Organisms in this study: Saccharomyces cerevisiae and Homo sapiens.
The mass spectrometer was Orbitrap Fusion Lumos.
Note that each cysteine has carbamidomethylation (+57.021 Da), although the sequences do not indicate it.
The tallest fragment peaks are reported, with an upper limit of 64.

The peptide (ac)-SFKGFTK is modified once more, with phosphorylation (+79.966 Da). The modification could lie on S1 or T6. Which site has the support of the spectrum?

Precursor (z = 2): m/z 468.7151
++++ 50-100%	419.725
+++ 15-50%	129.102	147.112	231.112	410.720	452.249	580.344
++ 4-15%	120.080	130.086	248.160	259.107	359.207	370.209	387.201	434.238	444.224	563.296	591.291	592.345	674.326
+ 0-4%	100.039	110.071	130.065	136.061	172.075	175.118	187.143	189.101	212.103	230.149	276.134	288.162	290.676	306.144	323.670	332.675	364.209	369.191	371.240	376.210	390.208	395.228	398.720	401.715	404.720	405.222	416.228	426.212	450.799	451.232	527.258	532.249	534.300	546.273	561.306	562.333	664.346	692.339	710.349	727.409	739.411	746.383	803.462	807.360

It is on S1, making the peptide (ac)-S(ph)FKGFTK. y2 at 248.160, y4 at 452.249 and y5 at 580.344 can be explained by S1 but not by T6.

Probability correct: 99%
Ion assignments: y1 147.112, y2 248.160, y3 395.228, y4 452.249, y5 580.344, y5++ 290.676, y6 727.409, y6++ 364.209, y1-H2O 129.102, y1-NH3 130.086, y2-H2O 230.149, y4-H2O 434.238, y5-H2O 562.333, b2-H3PO4 259.107, b3-H3PO4 387.201, b4-H3PO4 444.224, b5-H3PO4 591.291, b6-H3PO4 692.339, precursor-H3PO4++ 419.725, int. GFT 306.144, Imm-F 120.080